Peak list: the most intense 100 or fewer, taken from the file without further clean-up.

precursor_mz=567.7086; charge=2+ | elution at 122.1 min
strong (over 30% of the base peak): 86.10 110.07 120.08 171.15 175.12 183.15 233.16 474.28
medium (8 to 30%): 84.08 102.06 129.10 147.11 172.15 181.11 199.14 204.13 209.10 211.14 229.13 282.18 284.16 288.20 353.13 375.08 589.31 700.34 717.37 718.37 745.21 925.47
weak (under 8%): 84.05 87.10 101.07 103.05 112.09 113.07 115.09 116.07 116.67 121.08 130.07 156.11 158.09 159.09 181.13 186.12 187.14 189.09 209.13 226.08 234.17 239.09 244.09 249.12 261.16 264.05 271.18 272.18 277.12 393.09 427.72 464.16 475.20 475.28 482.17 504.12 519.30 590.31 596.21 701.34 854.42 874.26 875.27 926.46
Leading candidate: LFEC[+45.9877]NEC[+45.9877]GK (99%)
Modified residues: methylthio (MMTS) blocking on C4 and methylthio (MMTS) blocking on C7
Molecular formula: C45H71N11O15S4
Theoretical neutral mass: 1133.4014 Da
Mass error: +1.1 ppm
Explained intensity: 45%
Bonds covered: 7 of 8
Protein match: Zinc finger protein OZF (ZNF146, Q15072)
Neutral mass: 1133.403 Da
Residues the ladder does not order: L1-F2
Matched peaks: E-H2O immonium 84.05 | K-NH3 immonium 84.08 | L/I immonium 86.10 | L/I immonium iso1 87.10 | E immonium 102.06 | F immonium 120.08 | F immonium iso1 121.08 | y(1)-H2O 129.10 | y(1) 147.11 | y(2)-H2O 186.12 | y(2) 204.13 | a(2) 233.16 | a(2) iso1 234.17 | b(2) 261.16 | y(3) 353.13 | internal EC[+45.9877]N-H2O 375.08 | internal EC[+45.9877]N 393.09 | y(4)-H2O 464.16 | y(4) 482.17 | y(5) 596.21 | y(6) 745.21 | y(7) 874.26

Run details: The analysed material came from Homo sapiens. Conditions of this sample: strain: MV4-11; material: nuclear extract of leukemia cells; treatment: anti-BRD4 pull-down; extract: BRD4 immunopurification, on-bead digest. The protein sample was treated with trypsin for digestion. Acquisition details: instrument Q Exactive, fragmentation HCD.